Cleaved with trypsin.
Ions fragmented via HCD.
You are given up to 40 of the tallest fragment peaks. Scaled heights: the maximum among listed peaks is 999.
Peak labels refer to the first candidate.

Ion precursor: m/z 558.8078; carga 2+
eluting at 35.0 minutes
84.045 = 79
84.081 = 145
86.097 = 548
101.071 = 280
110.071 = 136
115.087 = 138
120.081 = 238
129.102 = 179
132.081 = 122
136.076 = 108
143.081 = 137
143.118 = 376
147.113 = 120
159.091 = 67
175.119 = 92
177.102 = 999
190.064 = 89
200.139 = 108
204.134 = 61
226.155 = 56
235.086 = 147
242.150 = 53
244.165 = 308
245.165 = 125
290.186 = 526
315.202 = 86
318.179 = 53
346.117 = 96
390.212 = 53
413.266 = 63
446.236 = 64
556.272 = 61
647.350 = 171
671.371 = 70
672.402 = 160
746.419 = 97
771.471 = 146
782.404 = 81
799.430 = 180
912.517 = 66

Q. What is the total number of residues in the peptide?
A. 9 residues long.

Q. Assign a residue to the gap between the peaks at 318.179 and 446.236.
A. Subtraction gives 128.057, which matches the residue mass of glutamine (Q) (128.059).

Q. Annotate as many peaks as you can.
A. 147.113 = y1 | 244.165 = y2 | 315.202 = y3 | 671.371 = y6 | 799.430 = y7 | 912.517 = y8 | 318.179 = b2 | 446.236 = b3 | 129.102 = y1-H2O | 226.155 = y2-H2O | 782.404 = y7-NH3 | 177.102 = a1 | 290.186 = a2 | 242.150 = int LQ | 84.045 = E-H2O immonium | 84.081 = K-NH3 immonium | 86.097 = L/I immonium | 101.071 = Q immonium | 120.081 = F immonium

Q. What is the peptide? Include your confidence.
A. (+57.02)-FLQENLAPK [0.85] or none of these [0.15]

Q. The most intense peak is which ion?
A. m/z 177.102, ion a1, the first residue (F), charge 1+, minus CO.

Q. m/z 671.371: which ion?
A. m/z 671.371 is labelled y6, which refers to the last 6 residues (ENLAPK), charge 1+.

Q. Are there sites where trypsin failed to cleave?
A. Count: 0.

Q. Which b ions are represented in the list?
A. b2 and b3.